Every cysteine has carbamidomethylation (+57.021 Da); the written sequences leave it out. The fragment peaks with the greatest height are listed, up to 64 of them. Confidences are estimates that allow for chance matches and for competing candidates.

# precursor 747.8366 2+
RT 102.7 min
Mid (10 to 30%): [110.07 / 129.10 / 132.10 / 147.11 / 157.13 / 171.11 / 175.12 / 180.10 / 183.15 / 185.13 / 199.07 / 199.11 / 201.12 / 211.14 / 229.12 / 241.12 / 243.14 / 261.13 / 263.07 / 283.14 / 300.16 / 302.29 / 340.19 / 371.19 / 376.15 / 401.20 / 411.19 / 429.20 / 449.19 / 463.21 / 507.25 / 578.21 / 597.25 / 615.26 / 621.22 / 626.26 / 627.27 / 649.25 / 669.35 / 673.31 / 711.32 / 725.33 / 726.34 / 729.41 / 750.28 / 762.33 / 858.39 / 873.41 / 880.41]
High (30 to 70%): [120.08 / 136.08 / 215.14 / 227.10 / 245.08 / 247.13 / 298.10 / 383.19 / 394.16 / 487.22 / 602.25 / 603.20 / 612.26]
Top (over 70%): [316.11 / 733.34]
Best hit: EDAIADFPELM[Oxidation]DL 0.99
Modifications: oxidation on M11
Elemental formula: C65H99N13O25S
Share of listed intensity explained: 49%
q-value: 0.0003
Protein match: Uncharacterized protein (Esi_0012_0182, D8LDM2)
Protein positions: 398-410
Taxon: Ectocarpus siliculosus
Order taken from the database: E1-D2, A5-D6, P8-E9
Peak annotations: b3 = 316.11, y6 = 733.34, imm. F = 120.08, internal PELM[Oxidation]D = 602.25, b2 = 245.08, b3-H2O = 298.10, y2 = 247.13, y3 = 394.16, internal PELM[Oxidation] = 487.22, internal PEL = 340.19, y6-CH4SO = 669.35, y3-H2O = 376.15, internal DAI = 300.16, b4-H2O = 411.19, b4 = 429.20, y7 = 880.41, y4 = 507.25, b6 = 615.26, a4 = 401.20, y1 = 132.10, b7 = 762.33, internal DAIA = 371.19, y2-H2O = 229.12, b6-H2O = 597.25

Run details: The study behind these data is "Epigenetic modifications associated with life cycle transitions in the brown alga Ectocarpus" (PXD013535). The sample originates from Ectocarpus siliculosus. Recorded for this sample: strain: Ec32; material: histones from isolated nuclei; extract: acid-extracted histones, SDS-PAGE gel band, protease digest. The protein sample was treated with trypsin for digestion. Mass spectrometer: Q Exactive HF-X. Fragmentation method: HCD.